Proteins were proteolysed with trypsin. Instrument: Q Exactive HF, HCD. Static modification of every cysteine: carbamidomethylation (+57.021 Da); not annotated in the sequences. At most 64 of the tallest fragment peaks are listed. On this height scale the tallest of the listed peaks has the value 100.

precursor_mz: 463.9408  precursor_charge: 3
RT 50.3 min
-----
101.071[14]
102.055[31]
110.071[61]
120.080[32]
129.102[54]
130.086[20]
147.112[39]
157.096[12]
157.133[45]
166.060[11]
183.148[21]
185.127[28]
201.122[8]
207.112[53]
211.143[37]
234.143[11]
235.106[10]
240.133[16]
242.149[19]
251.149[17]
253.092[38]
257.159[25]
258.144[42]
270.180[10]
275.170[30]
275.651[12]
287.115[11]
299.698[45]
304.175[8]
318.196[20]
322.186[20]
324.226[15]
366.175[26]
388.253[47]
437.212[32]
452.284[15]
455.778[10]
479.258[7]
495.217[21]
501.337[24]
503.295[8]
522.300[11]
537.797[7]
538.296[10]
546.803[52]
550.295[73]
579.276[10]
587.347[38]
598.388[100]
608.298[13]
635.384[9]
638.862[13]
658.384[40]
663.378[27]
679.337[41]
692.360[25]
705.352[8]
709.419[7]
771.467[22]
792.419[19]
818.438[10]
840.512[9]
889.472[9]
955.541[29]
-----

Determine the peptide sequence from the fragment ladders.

Since the precursor at m/z 463.9408 has charge 3+, its neutral mass is 1388.801 Da.

y series | from C-terminus | start H2O + H+ (19.018):
y1 147.112: +128.094 = K
y2 275.170: +128.058 = Q
y3 388.253: +113.083 = L/I
y4 501.337: +113.084 = L/I
y5 598.388: +97.051 = P
y7 840.512: +242.124 = perhaps E + L/I, or K + N (order unknown)
y8 955.541: +115.029 = D
From the last y ion to the intact peptide (MH+): 434.27 = residues not identified by this step

b ladder, read from the N-terminal end, beginning with a proton (1.007):
b2 185.127: +184.120 = perhaps A + L/I (order unknown)
b? 550.295: +365.168 = residues not identified by this step
b? 663.378: +113.083 = L/I
b? 792.419: +129.041 = E
b? 889.472: +97.053 = P

b 185.127 plus y 955.541 differs from the neutral mass plus two protons by 250.15 = perhaps H + L/I (order unknown)

These singly charged ions give only part of the sequence: [gap 184.120][gap 250.15]DLEPLLQK. Mass does not tell L from I, so L stands for either.

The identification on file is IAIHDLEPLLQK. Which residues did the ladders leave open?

IA weighs 184.121, for the gap of 184.120.
IH weighs 250.143, for the gap of 250.15.
Peptide mass: 1388.803 Da (calculated).

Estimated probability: 0.99
Matched peaks:
  101.071 Imm-Q
  102.055 Imm-E
  110.071 Imm-H
  129.102 y1-H2O
  130.086 y1-NH3
  147.112 y1
  157.133 a2
  183.148 int. PL-CO
  185.127 b2
  211.143 int. PL
  242.149 int. LQ
  251.149 int. IH
  253.092 int. HD
  257.159 y2-H2O
  258.144 y2-NH3
  275.170 y2
  275.651 b5^2
  299.698 y5^2
  322.186 int. AIH
  324.226 int. PLL
  366.175 int. IHD
  388.253 y3
  437.212 int. AIHD
  452.284 int. PLLQ
  479.258 int. IHDL
  495.217 int. HDLE
  501.337 y4
  522.300 a5
  537.797 y9-H2O^2
  538.296 y9-H2O^2+i
  546.803 y9^2
  550.295 b5
  598.388 y5
  635.384 a6
  638.862 y11^2
  663.378 b6
  709.419 y6-H2O
  792.419 b7
  840.512 y7
  889.472 b8
  955.541 y8